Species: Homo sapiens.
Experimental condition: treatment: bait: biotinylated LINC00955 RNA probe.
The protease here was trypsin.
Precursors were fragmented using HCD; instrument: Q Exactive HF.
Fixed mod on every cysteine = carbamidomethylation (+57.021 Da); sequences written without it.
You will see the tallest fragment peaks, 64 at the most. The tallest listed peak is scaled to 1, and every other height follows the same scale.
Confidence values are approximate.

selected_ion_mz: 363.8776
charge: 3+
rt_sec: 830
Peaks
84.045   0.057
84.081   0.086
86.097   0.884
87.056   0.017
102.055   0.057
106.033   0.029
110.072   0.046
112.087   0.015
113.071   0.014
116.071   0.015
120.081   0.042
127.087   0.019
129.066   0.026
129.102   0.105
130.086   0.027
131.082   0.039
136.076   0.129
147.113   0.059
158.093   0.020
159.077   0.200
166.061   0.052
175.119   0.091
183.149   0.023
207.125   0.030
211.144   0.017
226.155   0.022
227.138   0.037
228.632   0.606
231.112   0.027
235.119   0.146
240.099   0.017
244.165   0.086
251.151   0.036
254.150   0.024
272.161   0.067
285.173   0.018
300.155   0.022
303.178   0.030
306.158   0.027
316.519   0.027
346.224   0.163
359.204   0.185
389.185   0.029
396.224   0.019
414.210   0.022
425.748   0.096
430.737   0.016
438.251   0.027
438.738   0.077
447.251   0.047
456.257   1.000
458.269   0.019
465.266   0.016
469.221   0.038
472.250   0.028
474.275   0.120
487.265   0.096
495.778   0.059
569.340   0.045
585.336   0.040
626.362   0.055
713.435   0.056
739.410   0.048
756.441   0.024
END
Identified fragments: 86.10: immonium L/I, 129.10: y1-H2O, 487.27: y8-NH3 2+, 244.17: y2, 84.08: immonium K-NH3, 438.74: y7-NH3 2+, 495.78: y8 2+, 147.11: y1, 739.41: y6-NH3, 447.25: y7 2+, 110.07: immonium H, 585.34: y5, 227.14: y2-NH3, 472.25: y4, 130.09: y1-NH3, 756.44: y6, 226.16: y2-H2O, 87.06: immonium N
ID: VPHK(carb)LNNPK
ID confidence: 60%
Competing matches: (carb)-VPHKLNNPK (10%)
The doubt is over which residue is modified.
Observed mass: 1088.611 Da